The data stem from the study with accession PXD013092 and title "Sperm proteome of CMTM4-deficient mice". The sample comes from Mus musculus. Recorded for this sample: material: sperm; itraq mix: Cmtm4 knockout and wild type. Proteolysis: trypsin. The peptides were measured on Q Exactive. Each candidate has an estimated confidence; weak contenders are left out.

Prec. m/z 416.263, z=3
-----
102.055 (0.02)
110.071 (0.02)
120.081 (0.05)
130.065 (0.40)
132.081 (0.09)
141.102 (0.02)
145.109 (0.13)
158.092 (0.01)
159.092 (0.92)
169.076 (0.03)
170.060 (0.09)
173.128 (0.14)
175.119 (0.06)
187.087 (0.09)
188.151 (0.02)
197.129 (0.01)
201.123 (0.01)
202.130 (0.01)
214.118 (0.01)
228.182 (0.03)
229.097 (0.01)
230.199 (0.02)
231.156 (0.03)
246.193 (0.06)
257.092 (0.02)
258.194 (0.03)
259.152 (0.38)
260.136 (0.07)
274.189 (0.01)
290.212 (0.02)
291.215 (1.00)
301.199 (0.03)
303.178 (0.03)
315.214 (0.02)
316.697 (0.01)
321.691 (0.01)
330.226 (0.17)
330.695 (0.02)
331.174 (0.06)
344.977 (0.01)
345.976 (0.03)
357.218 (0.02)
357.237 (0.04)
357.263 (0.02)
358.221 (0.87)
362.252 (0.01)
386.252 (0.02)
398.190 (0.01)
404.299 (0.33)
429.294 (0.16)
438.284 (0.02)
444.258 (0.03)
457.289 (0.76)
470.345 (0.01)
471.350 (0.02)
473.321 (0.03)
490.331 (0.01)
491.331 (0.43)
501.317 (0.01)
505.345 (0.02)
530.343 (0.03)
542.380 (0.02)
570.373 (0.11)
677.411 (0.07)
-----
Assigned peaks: 145.109 [intact tag], 159.092 [imm W], 173.128 [int. SI-CO], 201.123 [int. SI], 231.156 [a(1)+], 259.152 [b(1)+], 274.189 [y(1)-NH3+], 291.215 [y(1)+], 330.226 [a(2)+], 330.695 [y(4)-NH3++], 358.221 [b(2)+], 404.299 [y(2)+], 429.294 [a(3)+], 457.289 [b(3)+], 473.321 [y(3)-H2O+], 491.331 [y(3)+], 542.380 [a(4)+], 570.373 [b(4)+], 677.411 [y(4)+]
Top candidate: (+144.10)-NVVIWSIK(+144.10)
Confidence: 0.99
Not ruled out: none
Modifications: an iTRAQ 4-plex tag on the N-terminus and an iTRAQ 4-plex tag on K8
Molecular formula: C54[13C]6H99N13[15N]2O13
Monoisotopic mass: 1245.7689 Da
Backbone bonds with an ion: 7 of 7
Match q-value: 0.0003
From protein: AP-1 complex subunit mu-2 (Ap1m2, Q9WVP1)
Position in protein: 339-346
Taxon: Mus musculus